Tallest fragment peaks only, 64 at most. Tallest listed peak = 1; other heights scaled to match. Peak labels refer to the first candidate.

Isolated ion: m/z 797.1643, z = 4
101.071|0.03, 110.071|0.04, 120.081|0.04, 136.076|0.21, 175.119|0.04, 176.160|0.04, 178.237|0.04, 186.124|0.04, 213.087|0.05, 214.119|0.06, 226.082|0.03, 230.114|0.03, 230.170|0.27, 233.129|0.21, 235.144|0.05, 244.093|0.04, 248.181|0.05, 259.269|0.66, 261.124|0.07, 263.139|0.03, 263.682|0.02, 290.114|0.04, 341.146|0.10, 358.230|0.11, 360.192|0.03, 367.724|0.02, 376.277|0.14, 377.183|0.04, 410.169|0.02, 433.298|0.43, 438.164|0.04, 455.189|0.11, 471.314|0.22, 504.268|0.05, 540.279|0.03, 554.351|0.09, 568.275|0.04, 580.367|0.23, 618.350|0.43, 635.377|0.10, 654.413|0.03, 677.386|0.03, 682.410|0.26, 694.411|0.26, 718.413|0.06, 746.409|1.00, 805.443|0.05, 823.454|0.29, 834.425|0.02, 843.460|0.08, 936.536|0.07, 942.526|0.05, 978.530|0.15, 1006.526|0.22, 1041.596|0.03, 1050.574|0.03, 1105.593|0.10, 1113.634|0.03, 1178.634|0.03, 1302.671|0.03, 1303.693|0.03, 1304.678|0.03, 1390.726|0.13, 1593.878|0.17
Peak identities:
- 746.41: b4
- 433.30: y2
- 618.35: b3
- 823.45: y5
- 230.17: whole tag
- 694.41: y4
- 682.41: b4-CH4SO
- 580.37: y3
- 471.31: b2
- 1006.53: b6
- 136.08: imm. Y
- 233.13: int. PY-CO
- 978.53: a6
- 376.28: y1
- 1390.73: y10
- 358.23: b1
- 455.19: int. PDQN
- 341.15: int. PDQ
- 1105.59: b7
- 554.35: b3-CH4SO
- 843.46: b5
- 261.12: int. PY
- 936.54: y6
- 214.12: int. VN
- 718.41: a4
- 235.14: int. YV-CO
- 213.09: int. PD
- 942.53: b6-CH4SO
- 805.44: y5-H2O
- 244.09: int. DQ
- 186.12: int. VN-CO
- 568.28: int. PDQNI
- 377.18: int. YVN
- 120.08: imm. F
- 1302.67: b10-H2O
- 1041.60: b7-CH4SO
- 101.07: imm. Q
- 263.14: int. YV
- 360.19: int. PYV
- 1050.57: y7
- 1178.63: y8
- 677.39: y4-NH3
Call: [TMT6plex]-QLM[Oxidation]QPYVAGSYVNVPDQNIENFGK[TMT6plex], probability 0.99
Modifications: a TMT 6/10/11-plex tag on the N-terminus, oxidation on M3 and a TMT 6/10/11-plex tag on K24; Theoretical neutral mass: 3184.6269 Da; Precursor error: +0.4 ppm; Explained intensity: 79%; From protein: Uncharacterized FAD-linked oxidoreductase YvdP (yvdP, O06997); Position in protein: 391-414; Protein's organism: Bacillus subtilis

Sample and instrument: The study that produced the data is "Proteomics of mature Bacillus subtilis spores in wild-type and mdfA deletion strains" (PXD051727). The sample analysed here came from Bacillus subtilis PY79. The protease used was trypsin. The peptides were measured on Orbitrap Fusion.